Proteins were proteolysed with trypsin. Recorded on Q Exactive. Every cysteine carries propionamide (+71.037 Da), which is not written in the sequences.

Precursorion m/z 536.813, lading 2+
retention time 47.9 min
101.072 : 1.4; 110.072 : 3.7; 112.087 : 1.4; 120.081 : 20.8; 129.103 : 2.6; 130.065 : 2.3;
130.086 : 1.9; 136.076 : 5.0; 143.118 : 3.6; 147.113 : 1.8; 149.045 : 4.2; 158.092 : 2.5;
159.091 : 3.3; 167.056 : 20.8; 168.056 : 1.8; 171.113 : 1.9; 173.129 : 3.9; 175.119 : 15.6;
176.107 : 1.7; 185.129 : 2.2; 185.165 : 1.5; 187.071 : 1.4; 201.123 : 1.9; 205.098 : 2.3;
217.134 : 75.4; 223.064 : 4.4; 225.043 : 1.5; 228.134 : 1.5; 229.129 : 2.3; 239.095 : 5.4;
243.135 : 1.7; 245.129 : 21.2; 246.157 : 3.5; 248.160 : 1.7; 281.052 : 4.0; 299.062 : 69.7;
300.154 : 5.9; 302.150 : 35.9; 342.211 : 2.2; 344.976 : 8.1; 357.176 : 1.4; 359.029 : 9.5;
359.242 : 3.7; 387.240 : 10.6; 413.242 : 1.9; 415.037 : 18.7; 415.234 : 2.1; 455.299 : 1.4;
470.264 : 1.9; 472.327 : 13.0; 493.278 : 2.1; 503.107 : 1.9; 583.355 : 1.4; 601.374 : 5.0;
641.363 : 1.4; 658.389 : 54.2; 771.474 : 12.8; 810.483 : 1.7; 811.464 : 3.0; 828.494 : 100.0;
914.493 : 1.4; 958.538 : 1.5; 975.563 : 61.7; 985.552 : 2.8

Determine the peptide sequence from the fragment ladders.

Precursor (2+) at m/z 536.813: neutral mass 1071.611 Da.

y fragments, read from the C-terminus, starting with one water and one proton (19.018):
y1 175.119: +156.101 = R
y2 246.157: +71.038 = A
y3 359.242: +113.085 = L/I
y4 472.327: +113.085 = L/I
y5 601.374: +129.047 = E
y6 658.389: +57.015 = G
y7 771.474: +113.085 = L/I
y8 828.494: +57.020 = G
y9 975.563: +147.069 = F
Beyond the last y ion, up to the whole peptide (MH+): 97.06 = P

The b ladder begins at 1.007 (a proton) and is read from the N-terminus:
b2 245.129: +244.122 = perhaps F + P, or L/I + M (order unknown)
b3 302.150: +57.021 = G
b4 415.234: +113.084 = L/I

We match the spectrum to PFGIGELLAR, calculated mass 1071.608 Da. The steps do not tell L from I, so the letters chosen there are not shown by the ladders.

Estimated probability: 0.99
Explained peaks: 828.494 [y8]; 217.134 [a2]; 975.563 [y9]; 658.389 [y6]; 302.150 [b3]; 245.129 [b2]; 120.081 [F immonium]; 175.119 [y1]; 472.327 [y4]; 771.474 [y7]; 387.240 [a4]; 300.154 [internal-IGE]; 601.374 [y5]; 359.242 [y3]; 143.118 [internal-GI-CO]; 246.157 [y2]; 811.464 [y8-NH3]; 158.092 [y1-NH3]; 229.129 [y2-NH3]; 205.098 [internal-FG]; 185.129 [internal-LA]; 342.211 [y3-NH3]; 415.234 [b4]; 171.113 [internal-GI]; 413.242 [internal-IGEL]; 810.483 [y8-H2O]; 243.135 [internal-EL]; 958.538 [y9-NH3]; 228.134 [internal-GIG]; 187.071 [internal-GE]; 357.176 [internal-GIGE]; 112.087 [R-NH3 immonium]; 641.363 [y6-NH3]; 583.355 [y5-H2O]; 455.299 [y4-NH3]